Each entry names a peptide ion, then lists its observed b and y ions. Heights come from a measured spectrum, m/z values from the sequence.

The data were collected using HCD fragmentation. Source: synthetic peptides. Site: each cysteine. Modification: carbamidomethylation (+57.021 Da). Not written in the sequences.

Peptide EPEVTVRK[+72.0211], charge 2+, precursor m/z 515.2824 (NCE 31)
227.103  6733 "b2",
288.179  336 "y4^2+",
337.713  250 "y5^2+",
356.145  3459 "b3",
375.235  1653 "y2",
402.235  176 "y6^2+",
450.761  9 "y7^2+",
455.214  992 "b4",
474.303  8 "y3",
556.261  77 "b5",
575.351  3933 "y4",
655.330  396 "b6",
674.420  4082 "y5",
803.462  10000 "y6",
811.431  15 "b7"

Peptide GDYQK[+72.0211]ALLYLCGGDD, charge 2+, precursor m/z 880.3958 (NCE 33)
134.045  4180 "y1",
173.056  8506 "b2",
249.072  10000 "y2",
306.093  2532 "y3",
336.119  6069 "b3",
363.115  6934 "y4",
464.178  2435 "b4",
664.294  7271 "b5",
735.331  9736 "b6",
848.415  9424 "b7",
961.499  6816 "b8",
1124.562  4475 "b9"

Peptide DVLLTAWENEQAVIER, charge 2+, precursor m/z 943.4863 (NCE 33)
175.119  4578 "y1",
215.103  8237 "b2",
304.162  3176 "y2",
328.187  7173 "b3",
417.246  4109 "y3",
441.271  1058 "b4",
516.314  1904 "y4",
542.318  1187 "b5",
544.273  1088 "y9^2+",
587.351  1329 "y5",
715.410  1866 "y6",
958.495  5024 "y8",
1087.538  5518 "y9",
1273.617  10000 "y10",
1344.654  5820 "y11",
1445.702  6040 "y12",
1558.786  1462 "y13"

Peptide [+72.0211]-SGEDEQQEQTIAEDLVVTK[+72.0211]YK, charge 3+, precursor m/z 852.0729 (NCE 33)
147.113  5664 "y1",
217.082  2991 "b2",
310.176  4312 "y2",
510.292  3025 "y3",
611.340  7715 "y4",
710.408  10000 "y5",
809.477  6133 "y6",
922.561  1217 "y7",
1037.588  2279 "y8",
1237.667  4194 "y10"

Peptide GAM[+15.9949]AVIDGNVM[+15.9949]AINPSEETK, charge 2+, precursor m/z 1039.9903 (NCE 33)
147.113  1211 "y1",
248.160  811 "y2",
276.101  4819 "b3",
347.138  8315 "b4",
377.203  879 "y3",
446.207  4653 "b5",
506.246  692 "y4",
559.291  849 "b6",
593.278  455 "y5",
674.318  889 "b7",
690.330  10000 "y6",
804.373  6343 "y7",
845.382  334 "b9",
917.457  1173 "y8",
944.451  615 "b10",
988.495  1964 "y9",
1135.530  1810 "y10",
1234.598  942 "y11",
1405.663  1227 "y13",
1520.690  1674 "y14",
1633.774  1426 "y15"

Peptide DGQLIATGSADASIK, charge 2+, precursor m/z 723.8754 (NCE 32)
147.113  3513 "y1",
173.056  1332 "b2",
260.197  486 "y2",
301.114  10000 "b3",
347.229  1287 "y3",
414.198  7559 "b4",
418.266  1708 "y4",
517.280  108 "y11^2+",
527.282  752 "b5",
533.293  816 "y5",
604.330  426 "y6",
666.362  593 "y14^2+",
691.362  1185 "y7",
748.384  1143 "y8",
756.389  96 "b8",
849.431  2952 "y9",
914.458  53 "b10",
920.468  8154 "y10",
1033.552  2732 "y11",
1100.522  97 "b12",
1146.636  1351 "y12"

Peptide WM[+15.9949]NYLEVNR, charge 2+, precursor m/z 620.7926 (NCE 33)
175.119  2419 "y1",
289.162  1138 "y2",
334.122  1864 "b2",
388.230  2185 "y3",
448.165  446 "b3",
517.273  3040 "y4",
611.228  255 "b4",
630.357  4568 "y5",
793.420  3132 "y6",
907.463  10000 "y7",
1054.499  2111 "y8",
1066.466  194 "b8"

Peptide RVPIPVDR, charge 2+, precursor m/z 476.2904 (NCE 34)
175.119  10000 "y1",
243.637  156 "y4^2+",
256.177  1099 "b2",
282.187  344 "b5^2+",
290.146  324 "y2",
348.706  222 "y6^2+",
398.240  163 "y7^2+",
466.314  3831 "b4",
486.267  2323 "y4",
662.435  888 "b6",
696.404  6343 "y6",
777.462  5332 "b7",
795.472  2803 "y7"

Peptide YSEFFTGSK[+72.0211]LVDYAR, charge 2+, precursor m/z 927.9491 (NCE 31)
175.119  5269 "y1",
246.156  398 "y2",
251.103  4004 "b2",
380.145  1476 "b3",
409.219  4844 "y3",
512.277  107 "y8^2+",
524.246  1479 "y4",
527.214  1155 "b4",
623.315  2224 "y5",
736.399  3428 "y6",
738.380  1158 "y12^2+",
1023.547  1697 "y8",
1080.568  10000 "y9",
1119.499  254 "b9",
1181.616  6191 "y10",
1328.684  3508 "y11",
1446.679  125 "b12",
1475.753  3806 "y12",
1691.828  718 "y14"

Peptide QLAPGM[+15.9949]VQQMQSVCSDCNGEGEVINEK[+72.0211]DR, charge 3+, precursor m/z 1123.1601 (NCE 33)
175.119  4316 "y1",
242.150  3494 "b2",
313.187  4878 "b3",
490.262  2014 "y3",
619.305  3132 "y4",
733.348  9058 "y5",
846.432  6807 "y6",
945.500  6440 "y7",
1131.564  10000 "y9",
1317.628  3804 "y11"